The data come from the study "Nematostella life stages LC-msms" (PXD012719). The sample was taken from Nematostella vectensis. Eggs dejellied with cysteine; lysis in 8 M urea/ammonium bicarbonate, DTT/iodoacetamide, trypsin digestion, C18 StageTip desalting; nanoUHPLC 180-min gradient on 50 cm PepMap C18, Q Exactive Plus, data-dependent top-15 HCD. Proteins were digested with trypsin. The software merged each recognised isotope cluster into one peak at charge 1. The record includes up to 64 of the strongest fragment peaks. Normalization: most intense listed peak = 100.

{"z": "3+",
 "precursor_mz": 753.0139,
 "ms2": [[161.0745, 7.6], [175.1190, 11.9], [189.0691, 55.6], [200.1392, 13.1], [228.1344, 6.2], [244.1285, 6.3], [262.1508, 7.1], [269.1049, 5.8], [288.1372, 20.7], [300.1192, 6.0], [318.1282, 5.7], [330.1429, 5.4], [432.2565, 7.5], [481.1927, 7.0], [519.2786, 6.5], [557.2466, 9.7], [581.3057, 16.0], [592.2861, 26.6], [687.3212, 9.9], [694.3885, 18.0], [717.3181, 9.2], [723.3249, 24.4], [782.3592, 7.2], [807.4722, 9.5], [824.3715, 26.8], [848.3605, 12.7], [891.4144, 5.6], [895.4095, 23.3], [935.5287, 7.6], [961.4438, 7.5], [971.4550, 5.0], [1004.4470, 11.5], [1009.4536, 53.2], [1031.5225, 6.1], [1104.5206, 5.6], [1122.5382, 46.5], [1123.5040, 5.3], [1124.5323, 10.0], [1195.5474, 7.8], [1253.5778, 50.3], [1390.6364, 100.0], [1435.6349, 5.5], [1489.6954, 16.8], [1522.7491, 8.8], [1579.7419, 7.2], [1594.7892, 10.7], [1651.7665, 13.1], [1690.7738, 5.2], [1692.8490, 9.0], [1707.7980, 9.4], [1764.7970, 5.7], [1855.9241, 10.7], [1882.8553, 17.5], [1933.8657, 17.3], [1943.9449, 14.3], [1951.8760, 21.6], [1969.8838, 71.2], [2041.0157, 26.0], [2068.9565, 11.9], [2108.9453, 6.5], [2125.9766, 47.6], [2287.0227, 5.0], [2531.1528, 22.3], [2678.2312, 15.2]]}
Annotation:
m/z 175.12: y1
m/z 262.15: y2
m/z 432.26: y4
m/z 592.29: y5
m/z 723.32: y6
m/z 824.37: y7
m/z 895.41: y8
m/z 1009.45: y9
m/z 1122.54: y10
m/z 1253.58: y11
m/z 1390.64: y12
m/z 1489.70: y13
m/z 891.41: y15^2+
m/z 1882.86: y16
m/z 1969.88: y17
m/z 2068.96: y18
m/z 2125.98: y19
m/z 189.07: b2
m/z 288.14: b3
m/z 1004.45: b9
m/z 1104.52: y10-H2O
m/z 1764.80: y15-NH3
m/z 1951.88: y17-H2O
m/z 2108.95: y19-NH3
m/z 161.07: a2
m/z 200.14: int(LN-CO)
m/z 228.13: int(LN)
m/z 244.13: int(GVS)
m/z 269.10: int(HM)
m/z 300.12: int(STE-H2O)
m/z 318.13: int(STE)
m/z 481.19: int(STEY)
Top hit: MGVSTEYVHMLNATMC[+57.0215]AVSR (99%)
Modified residues: carbamidomethylation on C16; Molecular formula: C93H153N27O30S4; From protein: serine--tRNA ligase (NEMVEDRAFT_v1g239510, A7RN37); Position in protein: 413-432; Organism: Nematostella vectensis; Order taken from the database: E6-Y7, A17-V18